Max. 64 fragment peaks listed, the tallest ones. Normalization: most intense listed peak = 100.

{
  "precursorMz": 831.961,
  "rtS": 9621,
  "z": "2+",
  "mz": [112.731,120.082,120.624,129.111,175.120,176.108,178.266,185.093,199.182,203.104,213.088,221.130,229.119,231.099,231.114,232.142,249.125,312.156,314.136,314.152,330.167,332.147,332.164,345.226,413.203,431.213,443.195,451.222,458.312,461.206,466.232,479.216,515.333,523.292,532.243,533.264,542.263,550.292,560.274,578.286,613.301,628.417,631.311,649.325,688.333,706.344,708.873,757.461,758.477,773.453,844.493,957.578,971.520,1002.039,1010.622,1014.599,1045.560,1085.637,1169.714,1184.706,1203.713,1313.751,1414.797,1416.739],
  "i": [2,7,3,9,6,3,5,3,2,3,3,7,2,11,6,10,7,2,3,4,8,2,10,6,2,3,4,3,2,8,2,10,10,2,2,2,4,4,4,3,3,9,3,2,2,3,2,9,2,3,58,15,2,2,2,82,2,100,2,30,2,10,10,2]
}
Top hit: FTTEVAGISELGLIGR
Confidence in the match: 0.99
PTMs: none
Bond coverage: 14 of 15
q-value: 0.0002
Species: Rhizobium etli
Measured neutral mass: 1661.907 Da
Residues whose order the peaks leave open: F1-T2
Interpreted peaks: 1085.637 y11 | 1014.599 y10 | 844.493 y8 | 1184.706 y12 | 957.578 y9 | 231.099 TE internal | 232.142 y2 | 1414.797 y14 | 1313.751 y13 | 515.333 y5 | 332.164 b3-H2O | 479.216 b4 | 757.461 y7 | 628.417 y6 | 461.206 b4-H2O | 330.167 TEV internal | 249.125 b2 | 120.082 imm F | 221.130 a2 | 345.226 y3 | 231.114 b2-H2O | 175.120 y1 | 560.274 b5-H2O | 550.292 a5 | 431.213 TTEV internal | 631.311 b6-H2O | 451.222 a4 | 578.286 b5 | 185.093 TT-H2O internal | 314.136 TTE-H2O internal | 706.344 b7 | 213.088 TE-H2O internal | 203.104 TT internal | 312.156 TEV-H2O internal | 458.312 y4 | 688.333 b7-H2O | 229.119 EV internal | 649.325 b6 | 332.147 TTE internal

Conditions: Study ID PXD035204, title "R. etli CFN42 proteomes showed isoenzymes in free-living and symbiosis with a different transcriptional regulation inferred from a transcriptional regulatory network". The biological material was derived from Rhizobium etli CFN 42. The peptides result from digestion with trypsin. The peptide ions were fragmented by HCD; the mass spectrometer was LTQ.